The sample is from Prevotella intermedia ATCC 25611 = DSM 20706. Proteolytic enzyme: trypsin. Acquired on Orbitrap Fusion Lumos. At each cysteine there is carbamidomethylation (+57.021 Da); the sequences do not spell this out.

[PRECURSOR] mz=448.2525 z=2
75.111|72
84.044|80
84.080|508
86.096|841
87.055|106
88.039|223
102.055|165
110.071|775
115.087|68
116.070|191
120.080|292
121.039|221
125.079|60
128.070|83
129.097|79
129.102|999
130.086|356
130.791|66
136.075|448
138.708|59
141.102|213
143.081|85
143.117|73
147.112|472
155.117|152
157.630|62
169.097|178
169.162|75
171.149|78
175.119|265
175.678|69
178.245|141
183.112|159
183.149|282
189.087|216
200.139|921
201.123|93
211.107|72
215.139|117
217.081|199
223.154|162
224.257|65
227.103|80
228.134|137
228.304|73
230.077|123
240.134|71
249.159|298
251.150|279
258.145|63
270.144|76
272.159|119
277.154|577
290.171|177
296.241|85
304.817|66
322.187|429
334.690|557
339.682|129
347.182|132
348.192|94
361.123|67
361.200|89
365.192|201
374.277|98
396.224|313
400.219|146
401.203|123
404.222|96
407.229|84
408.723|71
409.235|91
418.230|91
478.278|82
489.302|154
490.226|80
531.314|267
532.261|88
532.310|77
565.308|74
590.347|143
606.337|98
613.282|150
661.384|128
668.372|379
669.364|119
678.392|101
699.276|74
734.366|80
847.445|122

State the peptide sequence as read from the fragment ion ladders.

From precursor m/z 448.2525 and charge 2+, the neutral mass comes to 894.490 Da.

y ladder, read from the C-terminal end, beginning with water plus a proton (19.018):
y1 147.112: +128.094 = K
y2 290.171: +143.059 = E(+14.02)
y3 418.230: +128.059 = Q
y4 531.314: +113.084 = L/I
y5 668.372: +137.058 = H
Final y -> MH+: 227.13 = possibly A + R, or L/I + N, or Q + V (order not shown)

Reading from the N-terminal end, the b series starts at a proton (1.007):
b2 228.134: +227.127 = possibly A + R, or L/I + N, or Q + V (order not shown)
b3 365.192: +137.058 = H
b4 478.278: +113.086 = L/I
b5 606.337: +128.059 = Q
Last b ion to MH+ minus water: 271.15 = an open gap

Sequence with mass gaps: <gap 227.127>HLQE(+14.02)K. Each L may be isoleucine.

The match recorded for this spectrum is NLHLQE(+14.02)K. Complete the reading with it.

The gap of 227.127 is NL, calculated 227.127.
Whole peptide: calculated 894.492 Da, measured 894.490.

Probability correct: 90%
Labelled peaks:
- 129.102: y(1)-18
- 200.139: a(2)
- 86.096: imm L/I
- 110.071: imm H
- 334.690: y(5)^2+
- 84.080: imm K-17
- 147.112: y(1)
- 668.372: y(5)
- 130.086: y(1)-17
- 531.314: y(4)
- 365.192: b(3)
- 290.171: y(2)
- 400.219: y(3)-18
- 228.134: b(2)
- 347.182: b(3)-18
- 401.203: y(3)-17
- 272.159: y(2)-18
- 87.055: a(1)
- 606.337: b(5)
- 418.230: y(3)
- 478.278: b(4)
- 84.044: imm Q-17
- 211.107: b(2)-17